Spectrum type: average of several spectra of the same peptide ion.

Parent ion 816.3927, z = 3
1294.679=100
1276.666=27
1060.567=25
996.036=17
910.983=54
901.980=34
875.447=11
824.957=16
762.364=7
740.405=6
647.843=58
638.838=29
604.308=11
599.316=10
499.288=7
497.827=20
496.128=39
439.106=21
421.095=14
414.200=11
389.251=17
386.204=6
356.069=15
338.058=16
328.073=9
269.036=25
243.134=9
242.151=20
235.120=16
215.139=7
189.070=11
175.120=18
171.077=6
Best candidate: MGS[Phospho]TGIGN[Deamidated]GIAIPHGKLEEDTLR (more likely than not); alternatively MGST[Phospho]GIGN[Deamidated]GIAIPHGKLEEDTLR (less likely)
Organism: Escherichia coli
Fragment annotation (best match): 1294.68 [y11], 647.84 [y11^2+], 910.98 [y17^2+], 496.13 [b5-H2O], 901.98 [y17-H2O^2+], 638.84 [y11-H2O^2+], 1276.67 [y11-H2O], 1060.57 [y9], 439.11 [b4-H2O], 242.15 [int. GIA], 175.12 [y1], 389.25 [y3], 996.04 [y19^2+], 338.06 [b3-H2O], 235.12 [int. PH], 824.96 [y15^2+], 356.07 [b3], 875.45 [y7], 189.07 [b2], 599.32 [y10^2+], 328.07 [a3], 243.13 [int. LE], 215.14 [int. TL], 762.36 [y6]

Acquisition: Source organism: Escherichia coli. Fragmentation | HCD.